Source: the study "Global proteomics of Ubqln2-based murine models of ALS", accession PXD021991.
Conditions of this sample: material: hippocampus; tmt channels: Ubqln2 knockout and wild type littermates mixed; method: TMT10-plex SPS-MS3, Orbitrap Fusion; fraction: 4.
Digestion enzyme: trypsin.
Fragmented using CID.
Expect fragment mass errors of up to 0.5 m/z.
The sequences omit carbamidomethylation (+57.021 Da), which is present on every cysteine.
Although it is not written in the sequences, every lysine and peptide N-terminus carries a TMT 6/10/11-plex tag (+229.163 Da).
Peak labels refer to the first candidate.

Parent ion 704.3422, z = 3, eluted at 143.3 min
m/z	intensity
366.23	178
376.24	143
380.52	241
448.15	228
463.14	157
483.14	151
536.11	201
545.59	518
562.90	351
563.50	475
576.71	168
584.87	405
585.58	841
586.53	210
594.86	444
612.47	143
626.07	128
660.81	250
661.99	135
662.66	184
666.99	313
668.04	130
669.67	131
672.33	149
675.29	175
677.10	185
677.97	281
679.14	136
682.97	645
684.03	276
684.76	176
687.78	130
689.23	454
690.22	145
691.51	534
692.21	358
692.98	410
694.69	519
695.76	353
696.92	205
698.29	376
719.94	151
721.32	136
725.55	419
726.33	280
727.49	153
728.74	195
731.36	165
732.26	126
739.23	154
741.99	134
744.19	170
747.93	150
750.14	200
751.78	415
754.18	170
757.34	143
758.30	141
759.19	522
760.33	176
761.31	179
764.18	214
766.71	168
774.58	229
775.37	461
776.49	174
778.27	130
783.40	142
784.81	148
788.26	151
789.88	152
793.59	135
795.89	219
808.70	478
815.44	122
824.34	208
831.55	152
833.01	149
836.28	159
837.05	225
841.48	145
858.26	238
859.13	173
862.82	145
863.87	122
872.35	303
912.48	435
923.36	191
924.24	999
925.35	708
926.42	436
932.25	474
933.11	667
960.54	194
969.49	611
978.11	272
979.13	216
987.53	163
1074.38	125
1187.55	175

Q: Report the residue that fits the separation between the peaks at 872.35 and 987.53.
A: The interval measures 115.18 and matches aspartate (D), residue mass 115.03.

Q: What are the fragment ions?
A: 448.15 y3 | 924.24 y7 | 783.40 y13(2+) | 759.19 b5 | 872.35 b6 | 987.53 b7 | 1187.55 b9 | 725.55 b11(2+) | 775.37 b12(2+) | 912.48 b14(2+) | 562.90 y9(2+) or y4 | 698.29 precursor-H2O(3+) | 760.33 b5 isotope | 925.35 y7 isotope

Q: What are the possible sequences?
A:
1. VGCNVLDTVDM(ox)VDCLR (confidence 0.98)

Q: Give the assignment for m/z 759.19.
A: That peak, m/z 759.19, is b5: the first 5 residues (VGCNV), charge 1+.